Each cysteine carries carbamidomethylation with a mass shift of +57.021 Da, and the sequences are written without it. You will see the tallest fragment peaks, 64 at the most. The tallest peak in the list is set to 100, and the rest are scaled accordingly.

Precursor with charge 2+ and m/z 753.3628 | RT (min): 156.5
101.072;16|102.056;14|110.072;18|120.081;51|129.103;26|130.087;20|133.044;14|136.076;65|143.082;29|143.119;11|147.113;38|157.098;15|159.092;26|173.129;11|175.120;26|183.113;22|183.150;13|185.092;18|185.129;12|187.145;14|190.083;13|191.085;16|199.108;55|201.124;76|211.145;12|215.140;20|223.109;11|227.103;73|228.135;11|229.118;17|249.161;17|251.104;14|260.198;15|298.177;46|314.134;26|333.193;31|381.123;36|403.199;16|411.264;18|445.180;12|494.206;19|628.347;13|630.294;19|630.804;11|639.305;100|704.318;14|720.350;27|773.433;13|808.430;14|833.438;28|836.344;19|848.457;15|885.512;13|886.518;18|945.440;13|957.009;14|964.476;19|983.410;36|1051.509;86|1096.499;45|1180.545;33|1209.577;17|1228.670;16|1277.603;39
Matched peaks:
y(1) +K: 147.113
y(2) +W: 333.193
y(5) +NCI: 720.350
y(6) +L: 833.438
y(7) +M: 964.476
y(8) +S: 1051.509
y(9) +E: 1180.545
y(10) +P: 1277.603
y(10)++: 639.305
b(2) +EV: 229.118
y(1)-H2O: 129.103
y(1)-NH3: 130.087
y(10)-H2O++: 630.294
a(1): 102.056
a(2): 201.124
a(3): 298.177
int PES: 314.134
imm C(cam): 133.044
imm W: 159.092
Assignment: EVPESMLNCIWK (confidence 99%)
Mods: only the fixed ones; Monoisotopic mass: 1504.7054 Da; Explained intensity: 42%; Cleavages seen: 8 of 11; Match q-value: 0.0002; From protein: Replication timing regulatory factor 1 (RIF1, A0A8V0Y7K6); Position in protein: 493-504; Organism: Gallus gallus

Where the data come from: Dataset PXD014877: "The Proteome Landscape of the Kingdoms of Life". Conditions of this sample: organism: Gallus gallus; fraction: high-pH fraction 7. Proteolysis: trypsin. MS/MS on Q Exactive, fragmentation by HCD.